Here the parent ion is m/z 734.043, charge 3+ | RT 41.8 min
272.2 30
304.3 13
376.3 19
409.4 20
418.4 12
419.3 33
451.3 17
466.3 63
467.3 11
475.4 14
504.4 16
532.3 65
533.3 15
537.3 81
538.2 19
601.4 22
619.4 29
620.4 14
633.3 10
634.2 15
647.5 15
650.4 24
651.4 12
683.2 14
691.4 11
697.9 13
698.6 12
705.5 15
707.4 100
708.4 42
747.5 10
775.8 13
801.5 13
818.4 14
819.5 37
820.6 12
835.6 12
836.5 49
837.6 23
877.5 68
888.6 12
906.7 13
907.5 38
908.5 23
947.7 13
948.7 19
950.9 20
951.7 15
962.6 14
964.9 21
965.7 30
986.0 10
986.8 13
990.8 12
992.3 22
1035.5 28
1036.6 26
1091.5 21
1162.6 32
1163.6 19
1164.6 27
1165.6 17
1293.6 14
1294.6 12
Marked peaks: 272.2 -> y2, 409.4 -> y3, 466.3 -> y4, 537.3 -> y5, 650.4 -> y6, 707.4 -> y7, 836.5 -> y8, 907.5 -> y9, 691.4 -> y13^2, 419.3 -> b1, 532.3 -> b2, 619.4 -> b3, 819.5 -> b5, 906.7 -> b6, 1035.5 -> b7, 1164.6 -> b8, 1293.6 -> b9, 647.5 -> b9^2, 683.2 -> b10^2, 747.5 -> b11^2, 964.9 -> b16^2, 633.3 -> y6-17, 818.4 -> y8-18, 601.4 -> b3-18, 801.5 -> b5-18, 504.4 -> a2, 467.3 -> y4 M+1, 533.3 -> b2 M+1, 538.2 -> y5 M+1, 620.4 -> b3 M+1, 651.4 -> y6 M+1, 708.4 -> y7 M+1, 820.6 -> b5 M+1, 837.6 -> y8 M+1, 908.5 -> y9 M+1
Possible peptides:
1. (+304.21)-NISLSSEEEAEGLAGHPR (99%)
PTMs: an iTRAQ 8-plex tag on the N-terminus; Formula: C85[13C]7H150N27[15N]O34; Protein match: Rab-like protein 6 (Rabl6, A6JT87); Stretches of unproven order: L4-S5, P17-R18

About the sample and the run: Sample origin: Rattus rattus. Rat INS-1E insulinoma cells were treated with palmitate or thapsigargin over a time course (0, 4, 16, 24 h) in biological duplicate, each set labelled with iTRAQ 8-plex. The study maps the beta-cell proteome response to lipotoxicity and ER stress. Recorded for this sample: material: INS-1E insulinoma cells; strain: INS-1E. Protease used: trypsin. For these measurements the instrument was LTQ Orbitrap Velos and fragmentation was done by CID. Expect fragment mass errors of up to 0.5 m/z.